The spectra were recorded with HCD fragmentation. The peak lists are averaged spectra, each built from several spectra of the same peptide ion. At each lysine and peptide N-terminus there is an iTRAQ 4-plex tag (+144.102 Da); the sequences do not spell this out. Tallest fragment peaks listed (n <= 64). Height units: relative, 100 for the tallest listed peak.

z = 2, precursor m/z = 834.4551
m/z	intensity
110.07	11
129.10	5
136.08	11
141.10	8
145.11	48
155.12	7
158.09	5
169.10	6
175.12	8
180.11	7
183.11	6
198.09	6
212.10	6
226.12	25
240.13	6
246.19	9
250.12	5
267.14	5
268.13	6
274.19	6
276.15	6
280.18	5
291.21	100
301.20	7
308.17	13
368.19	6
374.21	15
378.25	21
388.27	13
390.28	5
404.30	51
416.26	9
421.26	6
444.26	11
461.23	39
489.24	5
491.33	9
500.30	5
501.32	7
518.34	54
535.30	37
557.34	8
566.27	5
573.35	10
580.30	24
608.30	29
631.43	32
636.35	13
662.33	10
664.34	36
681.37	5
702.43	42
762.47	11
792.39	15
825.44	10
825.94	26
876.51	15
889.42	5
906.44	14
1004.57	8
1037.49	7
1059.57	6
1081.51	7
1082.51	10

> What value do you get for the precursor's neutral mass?
1666.896 Da, the result of (m/z minus 1.00728) times 2.

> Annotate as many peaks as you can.
| m/z | ion |
|---|---|
| 291.21 | y1 |
| 404.30 | y2 |
| 518.34 | y3 |
| 631.43 | y4 |
| 762.47 | y5 |
| 876.51 | y6 |
| 1004.57 | y7 |
| 308.17 | b1 |
| 421.26 | b2 |
| 535.30 | b3 |
| 664.34 | b4 |
| 792.39 | b5 |
| 906.44 | b6 |
| 1037.49 | b7 |
| 274.19 | y1-NH3 |
| 501.32 | y3-NH3 |
| 889.42 | b6-NH3 |
| 280.18 | a1 |
| 636.35 | a4 |
| 825.94 | parent-NH3²⁺ |
| 136.08 | imm(Y) |
| 145.11 | intact tag |

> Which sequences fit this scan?
* YINEQNMLNIK - 99%

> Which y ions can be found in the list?
y1, y2, y3, y4, y5, y6 and y7.

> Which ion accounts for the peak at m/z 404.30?
What appears at m/z 404.30 is y2, namely the last 2 residues (IK), charge 1+.

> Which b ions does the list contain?
b1, b2, b3, b4, b5, b6 and b7.